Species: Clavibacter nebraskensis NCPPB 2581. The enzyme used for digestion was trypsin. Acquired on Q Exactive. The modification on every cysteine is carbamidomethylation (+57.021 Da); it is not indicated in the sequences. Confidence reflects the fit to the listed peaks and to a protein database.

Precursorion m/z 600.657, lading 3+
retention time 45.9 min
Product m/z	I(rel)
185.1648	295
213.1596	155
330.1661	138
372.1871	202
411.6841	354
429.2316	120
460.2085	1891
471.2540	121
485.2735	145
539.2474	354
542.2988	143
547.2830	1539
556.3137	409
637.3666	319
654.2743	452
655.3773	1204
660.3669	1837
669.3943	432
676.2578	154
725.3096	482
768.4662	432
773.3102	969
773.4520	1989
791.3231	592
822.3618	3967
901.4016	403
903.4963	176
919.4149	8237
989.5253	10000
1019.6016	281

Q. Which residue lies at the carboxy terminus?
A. Lysine [K].

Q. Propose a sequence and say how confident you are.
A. VGSQVIAIIPPADGYGDK
How sure: 99%
Not ruled out: none

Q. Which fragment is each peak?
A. 539.25 y5; 654.27 y6; 725.31 y7; 822.36 y8; 411.68 y8^2; 919.41 y9; 460.21 y9^2; 372.19 b4; 471.25 b5; 655.38 b7; 768.47 b8; 901.40 y9-18; 637.37 b7-18
Likely co-fragmented peptide: LVSELLSGVER/2 at m/z 601.34, with 213.16 b2; 429.23 b4; 547.28 y5; 660.37 y6; 773.45 y7; 989.53 y9